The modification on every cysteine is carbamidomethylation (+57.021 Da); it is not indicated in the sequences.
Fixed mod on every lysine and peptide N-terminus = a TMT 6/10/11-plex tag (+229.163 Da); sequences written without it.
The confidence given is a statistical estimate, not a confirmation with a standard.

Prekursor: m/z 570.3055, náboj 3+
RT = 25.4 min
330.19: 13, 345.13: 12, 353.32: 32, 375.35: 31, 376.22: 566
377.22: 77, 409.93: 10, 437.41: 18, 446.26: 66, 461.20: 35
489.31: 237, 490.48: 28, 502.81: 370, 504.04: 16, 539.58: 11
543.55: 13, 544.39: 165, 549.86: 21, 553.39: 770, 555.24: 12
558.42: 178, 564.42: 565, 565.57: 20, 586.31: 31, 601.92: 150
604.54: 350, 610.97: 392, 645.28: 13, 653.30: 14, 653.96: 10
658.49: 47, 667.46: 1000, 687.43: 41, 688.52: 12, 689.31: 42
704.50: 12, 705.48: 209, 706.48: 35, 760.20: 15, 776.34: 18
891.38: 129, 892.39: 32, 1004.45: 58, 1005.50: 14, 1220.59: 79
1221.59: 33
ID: CAPMSDLTDLK, probability 0.99
Formula: C67[13C]8H127N15[15N]2O23S2; Monoisotopic mass: 1707.8941 Da; Precursor mass error: +0.3 ppm; Bond coverage: 9 of 10; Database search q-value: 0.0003; Protein match: Proliferation marker protein Ki-67 (MKI67, P46013); Precursor neutral mass: 1707.895 Da
Interpreted peaks: 667.46: b10(2+), 553.39: b8(2+), 376.22: y1, 564.42: precursor-H2O(3+), 610.97: b9(2+), 502.81: b7(2+), 604.54: y3, 489.31: y2, 705.48: y4, 558.42: b3, 544.39: b8-H2O(2+), 601.92: b9-H2O(2+), 891.38: b6, 1220.59: b9, 377.22: y1 M+1, 446.26: b6(2+), 1004.45: b7, 658.49: b10-H2O(2+), 689.31: b4, 687.43: y4-H2O, 461.20: b2, 706.48: y4 M+1, 1221.59: b9 M+1, 353.32: y4(2+), 892.39: b6 M+1, 586.31: y3-H2O, 490.48: y2 M+1, 776.34: b5, 1005.50: b7 M+1, 688.52: y4-H2O M+1

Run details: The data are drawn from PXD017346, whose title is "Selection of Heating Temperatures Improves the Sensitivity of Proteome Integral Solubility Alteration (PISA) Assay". Origin (species): Homo sapiens. Recorded for this sample: material: cell line lysate. The peptides result from digestion with trypsin. Spectra from Orbitrap Fusion, fragmentation method CID. Fragment masses are of low resolution, good to about 0.5 m/z.